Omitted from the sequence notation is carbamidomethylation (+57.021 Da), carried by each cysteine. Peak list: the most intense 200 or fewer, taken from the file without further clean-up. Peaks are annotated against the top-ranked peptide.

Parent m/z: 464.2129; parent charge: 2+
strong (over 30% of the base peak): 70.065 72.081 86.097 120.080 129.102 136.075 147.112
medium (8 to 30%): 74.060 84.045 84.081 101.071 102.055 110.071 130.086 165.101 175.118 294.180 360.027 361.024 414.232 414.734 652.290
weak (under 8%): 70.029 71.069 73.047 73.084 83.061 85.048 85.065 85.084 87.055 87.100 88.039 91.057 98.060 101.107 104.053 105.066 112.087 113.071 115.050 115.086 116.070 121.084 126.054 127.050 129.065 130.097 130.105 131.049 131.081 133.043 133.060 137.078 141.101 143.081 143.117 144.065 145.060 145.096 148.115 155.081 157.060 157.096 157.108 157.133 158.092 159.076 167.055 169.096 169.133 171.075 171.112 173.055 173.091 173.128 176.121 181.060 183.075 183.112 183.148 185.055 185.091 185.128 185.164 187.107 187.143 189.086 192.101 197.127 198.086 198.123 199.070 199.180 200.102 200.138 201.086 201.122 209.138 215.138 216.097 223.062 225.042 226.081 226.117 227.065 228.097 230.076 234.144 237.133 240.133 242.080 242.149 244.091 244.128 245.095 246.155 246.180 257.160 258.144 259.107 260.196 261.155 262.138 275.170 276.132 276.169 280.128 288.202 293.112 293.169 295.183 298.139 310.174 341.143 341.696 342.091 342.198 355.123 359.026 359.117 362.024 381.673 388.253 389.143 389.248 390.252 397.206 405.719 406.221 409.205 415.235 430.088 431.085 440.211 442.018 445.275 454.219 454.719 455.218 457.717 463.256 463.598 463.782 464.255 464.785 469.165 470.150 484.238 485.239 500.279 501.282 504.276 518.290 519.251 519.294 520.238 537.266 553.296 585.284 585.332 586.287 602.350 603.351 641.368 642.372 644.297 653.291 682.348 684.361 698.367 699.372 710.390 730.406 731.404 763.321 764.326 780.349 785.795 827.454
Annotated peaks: y1 +K = 147.112, y2 +F = 294.180, y3 +D = 409.205, y4 +Q = 537.266, y5 +D = 652.290, y6 +Q = 780.349, b2 +FQ = 276.132, y1-H2O = 129.102, y1-NH3 = 130.086, y2-H2O = 276.169, y4-H2O = 519.251, y4-NH3 = 520.238, y6-NH3 = 763.321, y6-H2O^2 = 381.673, b2-NH3 = 259.107, int. DQD = 359.117, immonium Q-NH3 = 84.045, immonium K-NH3 = 84.081, immonium D = 88.039, immonium Q = 101.071, immonium K = 101.107, immonium F = 120.080, immonium Q-NH3+i = 85.048, immonium K-NH3+i = 85.084, immonium F+i = 121.084, y1-H2O+i = 130.105, y1+i = 148.115, y2+i = 295.183, y5+i = 653.291, y6-NH3+i = 764.326
Match: FQDQDFK
ID confidence: confident, 99%
PTMs: none | Formula: C42H58N10O14 | Monoisotopic mass: 926.4134 Da | Error: -2.3 ppm | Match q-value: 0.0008 | Protein: Calpain 12 (capn12, A0A671VZW4) | Residues: 28-34 | Taxon: Sparus aurata | Residues whose order the peaks leave open: none

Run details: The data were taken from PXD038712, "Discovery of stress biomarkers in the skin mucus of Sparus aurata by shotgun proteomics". The sample was prepared from Sparus aurata. Sample details: material: skin mucus; treatment: hypoxia. The digestion used trypsin. Instrument | Q Exactive.